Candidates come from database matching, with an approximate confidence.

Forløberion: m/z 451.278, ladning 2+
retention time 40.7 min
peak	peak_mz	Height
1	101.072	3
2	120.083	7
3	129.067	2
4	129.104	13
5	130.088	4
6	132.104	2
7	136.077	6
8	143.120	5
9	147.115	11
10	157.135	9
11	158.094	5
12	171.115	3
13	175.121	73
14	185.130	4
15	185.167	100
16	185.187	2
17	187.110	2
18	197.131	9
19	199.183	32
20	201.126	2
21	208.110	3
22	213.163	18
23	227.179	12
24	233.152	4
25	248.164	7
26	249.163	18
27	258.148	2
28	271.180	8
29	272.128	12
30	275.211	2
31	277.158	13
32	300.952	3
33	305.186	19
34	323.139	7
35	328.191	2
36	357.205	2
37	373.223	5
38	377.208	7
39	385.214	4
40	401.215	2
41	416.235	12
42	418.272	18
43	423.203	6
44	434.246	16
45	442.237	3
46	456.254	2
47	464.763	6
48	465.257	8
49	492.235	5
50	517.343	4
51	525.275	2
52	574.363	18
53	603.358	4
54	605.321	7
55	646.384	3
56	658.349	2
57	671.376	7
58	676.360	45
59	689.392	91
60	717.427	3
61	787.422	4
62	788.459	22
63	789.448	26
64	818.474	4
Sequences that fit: {"LVN(+0.98)GVLGTK": "99%"}
Elemental formula: C40H72N10O13
Calculated monoisotopic mass: 900.5280 Da
Explained intensity: 47%
Backbone bonds with an ion: 8 of 8
Assignments: 129.104 [y1-H2O] | 130.088 [y1-NH3] | 143.120 [int(LG-CO)] | 147.115 [y1] | 171.115 [int(LG)] | 185.167 [a2] | 201.126 [y4-NH3^2] | 213.163 [b2] | 248.164 [y2] | 272.128 [int(VN(+0.98)G)] | 305.186 [y3] | 328.191 [b3] | 385.214 [b4] | 418.272 [y4] | 517.343 [y5] | 574.363 [y6] | 671.376 [y7-H2O] | 689.392 [y7] | 788.459 [y8]

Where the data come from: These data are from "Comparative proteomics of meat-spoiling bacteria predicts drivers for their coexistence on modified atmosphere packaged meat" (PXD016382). The sample: material: bacterial cells; medium: meat simulation medium; time: exponential growth phase. Proteolytic enzyme: trypsin. Instrument: Q Exactive HF-X; fragmentation: HCD.